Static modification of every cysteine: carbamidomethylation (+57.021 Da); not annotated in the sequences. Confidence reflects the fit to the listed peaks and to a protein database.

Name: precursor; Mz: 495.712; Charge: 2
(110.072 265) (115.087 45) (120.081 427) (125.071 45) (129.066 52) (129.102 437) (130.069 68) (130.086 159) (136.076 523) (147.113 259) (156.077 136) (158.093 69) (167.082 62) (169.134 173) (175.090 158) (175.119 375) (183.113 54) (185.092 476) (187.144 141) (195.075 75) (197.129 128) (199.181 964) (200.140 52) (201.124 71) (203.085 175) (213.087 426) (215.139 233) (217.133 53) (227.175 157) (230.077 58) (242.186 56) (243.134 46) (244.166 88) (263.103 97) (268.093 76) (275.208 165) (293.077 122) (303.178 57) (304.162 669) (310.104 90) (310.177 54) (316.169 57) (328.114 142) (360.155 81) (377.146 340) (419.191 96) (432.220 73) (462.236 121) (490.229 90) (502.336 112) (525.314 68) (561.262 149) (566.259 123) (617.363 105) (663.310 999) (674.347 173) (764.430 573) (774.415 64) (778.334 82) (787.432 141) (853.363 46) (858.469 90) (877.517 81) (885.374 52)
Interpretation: DPDPFDER
Match confidence: very high
Other contenders: nothing close
PTMs: none | Theoretical neutral mass: 989.4090 Da | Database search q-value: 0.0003
Marked peaks: 663.310 (y5), 304.162 (y2), 185.092 (a2), 120.081 (imm(F)), 213.087 (b2), 175.119 (y1), 328.114 (b3), 566.259 (y4), 419.191 (y3), 310.104 (b3-18), 778.334 (y6), 360.155 (int. DPF), 195.075 (b2-18), 158.093 (y1-17)

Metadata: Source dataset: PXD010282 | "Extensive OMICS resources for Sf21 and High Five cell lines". Organisms in this study: Spodoptera frugiperda and Trichoplusia ni. Sample conditions: strain: Sf21; material: cells; extract: tryptic peptides, high pH reversed-phase prefractionated; method: MaxQuant Andromeda peak list, HCD FTMS. Proteins were digested with trypsin. Processing: isotope clusters collapsed and converted to charge 1; other peaks left as measured.